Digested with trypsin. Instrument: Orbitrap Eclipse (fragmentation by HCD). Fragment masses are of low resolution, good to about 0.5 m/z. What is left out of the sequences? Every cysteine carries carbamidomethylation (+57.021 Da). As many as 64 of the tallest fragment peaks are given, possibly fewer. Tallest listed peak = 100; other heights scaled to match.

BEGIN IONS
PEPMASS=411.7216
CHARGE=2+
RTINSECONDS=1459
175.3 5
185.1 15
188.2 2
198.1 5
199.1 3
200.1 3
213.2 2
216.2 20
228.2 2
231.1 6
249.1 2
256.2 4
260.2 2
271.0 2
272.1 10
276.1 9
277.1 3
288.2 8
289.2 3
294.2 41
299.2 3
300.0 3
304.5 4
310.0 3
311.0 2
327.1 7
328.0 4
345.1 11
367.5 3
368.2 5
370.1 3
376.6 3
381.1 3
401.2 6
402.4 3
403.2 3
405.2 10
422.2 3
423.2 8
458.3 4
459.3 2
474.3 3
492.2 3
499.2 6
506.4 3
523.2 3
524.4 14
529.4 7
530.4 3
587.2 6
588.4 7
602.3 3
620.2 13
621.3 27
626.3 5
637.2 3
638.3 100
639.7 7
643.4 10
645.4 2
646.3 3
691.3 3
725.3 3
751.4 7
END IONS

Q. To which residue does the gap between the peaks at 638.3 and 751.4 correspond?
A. Gap 113.1: leucine or isoleucine (L/I), residue mass 113.1.

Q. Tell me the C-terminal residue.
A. The residue is lysine (K).

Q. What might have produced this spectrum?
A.
- ALDTQFK (firm, 98%)

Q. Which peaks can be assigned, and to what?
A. 638.3: y5, 294.2: y2, 621.3: y5-NH3, 185.1: b2, 405.2: y3-NH3, 272.1: a3, 276.1: y2-H2O, 529.4: b5, 751.4: y6, 401.2: b4, 422.2: y3, 530.4: b5 13C